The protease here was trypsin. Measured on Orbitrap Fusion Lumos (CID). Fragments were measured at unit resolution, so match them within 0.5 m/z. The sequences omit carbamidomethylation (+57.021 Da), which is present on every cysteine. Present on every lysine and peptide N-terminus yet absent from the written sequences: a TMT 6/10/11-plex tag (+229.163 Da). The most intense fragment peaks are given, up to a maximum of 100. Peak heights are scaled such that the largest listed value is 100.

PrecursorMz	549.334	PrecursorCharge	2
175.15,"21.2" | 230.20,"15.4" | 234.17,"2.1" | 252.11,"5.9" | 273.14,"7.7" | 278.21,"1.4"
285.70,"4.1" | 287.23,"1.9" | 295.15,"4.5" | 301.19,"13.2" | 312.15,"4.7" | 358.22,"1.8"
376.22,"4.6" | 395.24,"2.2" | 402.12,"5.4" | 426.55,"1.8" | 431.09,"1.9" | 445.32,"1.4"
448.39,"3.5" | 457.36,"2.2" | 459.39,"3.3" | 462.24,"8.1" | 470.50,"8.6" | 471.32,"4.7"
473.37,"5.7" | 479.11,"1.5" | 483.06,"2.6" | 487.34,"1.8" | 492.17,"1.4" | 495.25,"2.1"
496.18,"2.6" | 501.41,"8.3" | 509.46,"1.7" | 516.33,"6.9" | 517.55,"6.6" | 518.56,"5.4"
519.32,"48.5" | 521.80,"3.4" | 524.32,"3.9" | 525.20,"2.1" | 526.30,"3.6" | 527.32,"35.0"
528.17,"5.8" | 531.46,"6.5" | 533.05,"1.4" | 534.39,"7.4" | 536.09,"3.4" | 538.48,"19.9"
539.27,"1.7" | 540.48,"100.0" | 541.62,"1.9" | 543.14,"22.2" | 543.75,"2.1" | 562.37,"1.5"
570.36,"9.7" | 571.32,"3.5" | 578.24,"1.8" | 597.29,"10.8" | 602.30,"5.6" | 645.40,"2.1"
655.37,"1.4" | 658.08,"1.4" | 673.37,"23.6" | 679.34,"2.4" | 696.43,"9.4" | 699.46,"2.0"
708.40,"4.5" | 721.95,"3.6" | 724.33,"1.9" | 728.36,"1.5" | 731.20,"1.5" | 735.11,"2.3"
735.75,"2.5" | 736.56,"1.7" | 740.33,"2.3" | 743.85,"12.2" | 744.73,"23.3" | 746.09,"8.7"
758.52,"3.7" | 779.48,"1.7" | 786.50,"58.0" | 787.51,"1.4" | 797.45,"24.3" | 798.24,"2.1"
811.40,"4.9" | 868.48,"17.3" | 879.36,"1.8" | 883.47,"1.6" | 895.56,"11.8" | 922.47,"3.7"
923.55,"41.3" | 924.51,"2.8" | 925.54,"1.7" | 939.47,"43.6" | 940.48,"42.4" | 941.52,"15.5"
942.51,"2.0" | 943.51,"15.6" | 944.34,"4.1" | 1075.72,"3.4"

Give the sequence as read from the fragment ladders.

For the precursor at m/z 549.334 in charge state 2+, the neutral mass is 1096.653 Da.

y series, C-terminal residue first, counted from water plus a proton (19.018):
y1 175.15: +156.13 = R
y2 312.15: +137.00 = H
y? 597.29: +285.14 = a gap consistent with E + R, or V + W
y? 696.43: +99.14 = V
y? 797.45: +101.02 = T
How far from the last y ion to MH+? 300.21 = A with the terminal +229.16

b series from the N-terminal end, starting value H+ (1.007):
b1 301.19: +300.18 = A with the terminal +229.16
b3 501.41: +200.22 = a gap consistent with A + E, or L/I + S, or T + V
b4 602.30: +100.89 = T
b5 673.37: +71.07 = A
b6 786.50: +113.13 = L/I
b7 923.55: +137.05 = H
MH+ minus water minus the last b ion: 156.10 = R

The peptide assignment is ATVTALHR, for which the calculated mass is 1096.656 Da. Caveat: nothing in these steps tells L from I.

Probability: 0.99
Fragment ions: y1+ = 175.15, a1+ = 273.14, y2-NH3+ = 295.15, b1+ = 301.19, y2+ = 312.15, b7++ = 462.24, a3+ = 473.37, b3+ = 501.41, prec-H2O++ = 540.48, y5+ = 597.29, b4+ = 602.30, a5+ = 645.40, b5+ = 673.37, y6-NH3+ = 679.34, y6+ = 696.43, a6+ = 758.52, b6+ = 786.50, b6+ isotope = 787.51, y7+ = 797.45, a7+ = 895.56, b7+ = 923.55, b7+ isotope = 924.51